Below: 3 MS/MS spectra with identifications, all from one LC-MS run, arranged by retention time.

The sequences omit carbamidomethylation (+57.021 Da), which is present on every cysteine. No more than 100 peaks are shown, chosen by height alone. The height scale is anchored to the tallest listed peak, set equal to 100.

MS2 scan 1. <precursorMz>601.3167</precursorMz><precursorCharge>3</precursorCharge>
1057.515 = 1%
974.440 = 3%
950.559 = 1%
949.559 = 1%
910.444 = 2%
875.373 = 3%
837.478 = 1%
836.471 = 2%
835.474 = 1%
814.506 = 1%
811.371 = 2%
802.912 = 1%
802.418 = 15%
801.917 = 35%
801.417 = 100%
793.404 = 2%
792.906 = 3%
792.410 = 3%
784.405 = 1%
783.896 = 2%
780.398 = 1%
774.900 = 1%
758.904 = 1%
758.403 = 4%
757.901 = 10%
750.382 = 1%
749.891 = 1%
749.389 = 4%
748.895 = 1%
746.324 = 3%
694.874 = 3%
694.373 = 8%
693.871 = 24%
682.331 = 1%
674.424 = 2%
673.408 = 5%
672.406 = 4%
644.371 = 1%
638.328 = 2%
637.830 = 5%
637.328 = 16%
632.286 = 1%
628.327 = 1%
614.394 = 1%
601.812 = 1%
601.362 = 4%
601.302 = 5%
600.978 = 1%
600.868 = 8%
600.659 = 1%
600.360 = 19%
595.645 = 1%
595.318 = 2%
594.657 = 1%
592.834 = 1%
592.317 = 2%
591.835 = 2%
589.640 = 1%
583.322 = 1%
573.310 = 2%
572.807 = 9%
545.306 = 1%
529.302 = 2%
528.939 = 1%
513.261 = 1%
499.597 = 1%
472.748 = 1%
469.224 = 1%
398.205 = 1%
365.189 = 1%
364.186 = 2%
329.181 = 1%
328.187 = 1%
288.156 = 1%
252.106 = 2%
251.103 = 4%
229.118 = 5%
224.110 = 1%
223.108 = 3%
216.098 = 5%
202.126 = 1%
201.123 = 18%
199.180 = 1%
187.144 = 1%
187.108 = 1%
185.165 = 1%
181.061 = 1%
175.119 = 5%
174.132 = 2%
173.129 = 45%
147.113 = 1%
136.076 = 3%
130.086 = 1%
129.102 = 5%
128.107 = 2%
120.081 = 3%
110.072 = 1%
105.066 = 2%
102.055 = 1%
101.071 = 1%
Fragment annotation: {"175.12": "y(1)", "545.31": "y(4)", "472.75": "y(7)^2", "572.81": "y(9)^2", "637.33": "y(10)^2", "693.87": "y(11)^2", "757.90": "y(12)^2", "801.42": "y(13)^2", "201.12": "b(2)", "288.16": "b(3)", "529.30": "b(5)", "628.33": "y(10)-18^2", "748.90": "y(12)-18^2", "749.39": "y(12)-17^2", "792.41": "y(13)-18^2", "398.21": "b(4)-18", "173.13": "a(2)", "595.32": "prec-18^3", "595.65": "prec-17^3", "216.10": "int(SQ)", "329.18": "int(ISQ)", "101.07": "imm Q", "102.06": "imm E", "174.13": "a(2) M+1", "202.13": "b(2) M+1", "573.31": "y(9)^2 M+1", "637.83": "y(10)^2 M+1", "638.33": "y(10)^2 M+2", "694.37": "y(11)^2 M+1", "694.87": "y(11)^2 M+2", "749.89": "y(12)-17^2 M+1", "758.40": "y(12)^2 M+1", "758.90": "y(12)^2 M+2", "792.91": "y(13)-18^2 M+1", "793.40": "y(13)-18^2 M+2", "801.92": "y(13)^2 M+1", "802.42": "y(13)^2 M+2"}
Candidate peptides:
1) SISQLESLNRELQER | near certain, 99%
Order taken from the database: S1-I2, S7-L8, N9-E11, L12-E14

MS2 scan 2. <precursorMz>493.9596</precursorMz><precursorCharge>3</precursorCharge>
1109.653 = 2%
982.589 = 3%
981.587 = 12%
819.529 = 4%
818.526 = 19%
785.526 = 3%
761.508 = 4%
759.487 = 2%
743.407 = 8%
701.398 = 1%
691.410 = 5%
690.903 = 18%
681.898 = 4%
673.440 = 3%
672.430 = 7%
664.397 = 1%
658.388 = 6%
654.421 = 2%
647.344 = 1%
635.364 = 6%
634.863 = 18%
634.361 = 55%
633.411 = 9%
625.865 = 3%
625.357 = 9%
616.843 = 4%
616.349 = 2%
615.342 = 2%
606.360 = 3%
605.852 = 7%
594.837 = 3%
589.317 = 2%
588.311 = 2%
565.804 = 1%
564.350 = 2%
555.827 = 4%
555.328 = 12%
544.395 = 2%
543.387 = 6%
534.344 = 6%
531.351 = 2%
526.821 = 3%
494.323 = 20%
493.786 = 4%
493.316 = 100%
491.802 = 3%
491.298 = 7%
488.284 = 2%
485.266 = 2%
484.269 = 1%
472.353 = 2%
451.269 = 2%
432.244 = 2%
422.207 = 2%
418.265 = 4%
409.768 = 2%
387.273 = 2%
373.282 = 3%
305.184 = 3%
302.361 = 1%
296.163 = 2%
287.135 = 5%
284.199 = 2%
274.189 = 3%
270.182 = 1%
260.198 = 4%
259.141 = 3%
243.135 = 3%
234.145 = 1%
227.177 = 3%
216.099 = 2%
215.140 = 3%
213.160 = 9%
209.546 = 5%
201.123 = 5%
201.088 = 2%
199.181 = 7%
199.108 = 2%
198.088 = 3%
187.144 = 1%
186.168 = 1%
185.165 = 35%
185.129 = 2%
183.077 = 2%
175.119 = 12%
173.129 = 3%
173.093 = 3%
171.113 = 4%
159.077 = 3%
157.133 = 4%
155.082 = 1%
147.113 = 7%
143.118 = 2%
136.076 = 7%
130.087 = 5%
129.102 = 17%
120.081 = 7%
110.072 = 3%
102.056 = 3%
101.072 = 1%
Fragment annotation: {"175.12": "y(1)", "274.19": "y(2)", "387.27": "y(3)", "534.34": "y(4)", "633.41": "y(5)", "761.51": "y(6)", "818.53": "y(7)", "409.77": "y(7)^2", "981.59": "y(8)", "491.30": "y(8)^2", "526.82": "y(9)^2", "1109.65": "y(10)", "555.33": "y(10)^2", "605.85": "y(11)^2", "634.36": "y(12)^2", "690.90": "y(13)^2", "213.16": "b(2)", "270.18": "b(3)", "625.36": "y(12)-18^2", "681.90": "y(13)-18^2", "594.84": "b(12)-18^2", "185.17": "a(2)", "488.28": "prec-17^3", "143.12": "int(LG-28)", "159.08": "int(GT)", "171.11": "int(LG)", "198.09": "int(GTG-18)", "216.10": "int(GTG)", "287.14": "int(GTGA)", "120.08": "imm F", "136.08": "imm Y", "186.17": "a(2) M+1", "491.80": "y(8)^2 M+1", "555.83": "y(10)^2 M+1", "625.87": "y(12)-18^2 M+1", "634.86": "y(12)^2 M+1", "635.36": "y(12)^2 M+2", "691.41": "y(13)^2 M+1", "819.53": "y(7) M+1", "982.59": "y(8) M+1"}
Candidate peptides:
1) VLGTGAYGKVFLVR | near certain, 99%
Order taken from the database: none

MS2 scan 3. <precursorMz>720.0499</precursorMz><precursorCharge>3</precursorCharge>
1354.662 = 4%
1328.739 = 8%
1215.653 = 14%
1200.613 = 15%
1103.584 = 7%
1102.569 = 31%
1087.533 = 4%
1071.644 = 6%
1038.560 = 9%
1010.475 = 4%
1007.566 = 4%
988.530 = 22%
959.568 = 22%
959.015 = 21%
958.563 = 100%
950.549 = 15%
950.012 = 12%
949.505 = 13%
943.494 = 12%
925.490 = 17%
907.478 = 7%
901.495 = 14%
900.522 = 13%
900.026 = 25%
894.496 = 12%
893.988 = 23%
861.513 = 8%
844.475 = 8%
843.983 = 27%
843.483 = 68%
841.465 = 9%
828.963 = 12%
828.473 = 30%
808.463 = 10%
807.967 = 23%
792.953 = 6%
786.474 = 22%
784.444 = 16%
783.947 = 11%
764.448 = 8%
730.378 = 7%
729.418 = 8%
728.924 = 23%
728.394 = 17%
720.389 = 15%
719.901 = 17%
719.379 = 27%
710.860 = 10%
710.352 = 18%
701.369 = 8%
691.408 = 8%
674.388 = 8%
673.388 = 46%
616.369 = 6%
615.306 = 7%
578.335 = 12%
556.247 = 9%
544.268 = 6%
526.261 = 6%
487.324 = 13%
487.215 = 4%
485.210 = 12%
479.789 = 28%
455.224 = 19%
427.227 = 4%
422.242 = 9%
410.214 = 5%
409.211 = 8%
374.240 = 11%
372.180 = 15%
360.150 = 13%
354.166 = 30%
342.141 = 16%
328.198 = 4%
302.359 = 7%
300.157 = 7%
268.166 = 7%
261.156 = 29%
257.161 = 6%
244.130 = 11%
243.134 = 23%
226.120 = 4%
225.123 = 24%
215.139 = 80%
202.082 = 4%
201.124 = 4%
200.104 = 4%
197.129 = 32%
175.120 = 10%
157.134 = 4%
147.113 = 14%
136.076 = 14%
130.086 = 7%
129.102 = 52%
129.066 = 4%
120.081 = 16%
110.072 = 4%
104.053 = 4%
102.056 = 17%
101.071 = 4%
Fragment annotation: {"147.11": "y(1)", "261.16": "y(2)", "374.24": "y(3)", "487.32": "y(4)", "616.37": "y(5)", "673.39": "y(6)", "786.47": "y(7)", "901.50": "y(8)", "988.53": "y(9)", "1102.57": "y(10)", "1215.65": "y(11)", "1328.74": "y(12)", "728.92": "y(13)^2", "792.95": "y(14)^2", "828.47": "y(15)^2", "893.99": "y(16)^2", "243.13": "b(2)", "372.18": "b(3)", "943.49": "b(8)", "949.51": "b(17)^2", "129.10": "y(1)-18", "130.09": "y(1)-17", "244.13": "y(2)-17", "328.20": "y(6)-18^2", "783.95": "y(14)-18^2", "784.44": "y(14)-17^2", "225.12": "b(2)-18", "354.17": "b(3)-18", "485.21": "b(4)-18", "556.25": "b(5)-18", "925.49": "b(8)-18", "1038.56": "b(9)-18", "1354.66": "b(12)-18", "102.06": "a(1)", "215.14": "a(2)", "200.10": "int(AQ)", "202.08": "int(NS)", "257.16": "int(QK)", "300.16": "int(LGE)", "101.07": "imm Q", "104.05": "imm M", "674.39": "y(6) M+1", "894.50": "y(16)^2 M+1", "950.01": "b(17)^2 M+1"}
Candidate peptides:
1) EIEMAQKLLNSDLGELINK | near certain, 99%
Order taken from the database: E1-I2

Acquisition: Species sampled: Homo sapiens. The digest was prepared with trypsin. Fragmentation = HCD.